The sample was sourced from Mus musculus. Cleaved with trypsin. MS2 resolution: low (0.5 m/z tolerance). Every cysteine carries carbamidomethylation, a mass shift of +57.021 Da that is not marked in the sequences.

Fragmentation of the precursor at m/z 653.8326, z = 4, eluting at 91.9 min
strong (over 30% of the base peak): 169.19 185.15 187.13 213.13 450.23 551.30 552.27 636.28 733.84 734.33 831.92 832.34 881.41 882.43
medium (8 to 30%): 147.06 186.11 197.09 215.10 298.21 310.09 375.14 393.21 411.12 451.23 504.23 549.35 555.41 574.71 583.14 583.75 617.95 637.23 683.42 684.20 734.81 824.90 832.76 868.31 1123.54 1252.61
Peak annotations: a2 = 185.15 | b2 = 213.13 | y8 = 881.41 | b7 = 734.33 | y15(2+) = 831.92 | y8 isotope = 882.43 | y5 = 636.28 | y13(2+) = 733.84 | y3 = 411.12 | y10 = 1123.54 | y2 = 310.09 | y3-18 = 393.21 | b4(2+) = 215.10 | y1 = 147.06 | y11 = 1252.61 | y12(2+) = 683.42
Leading candidate: LVESGFTTDPVTIENKGSTPQTYK
Certainty: almost certain
Monoisotopic mass: 2611.3017 Da; Matched intensity: 47%; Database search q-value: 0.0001; Observed mass: 2611.301 Da; Order not shown by the fragments: L1-V2, E3-S4, G5-T7, T8-D9, P10-V11, N15-K16, G17-T19, P20-Q21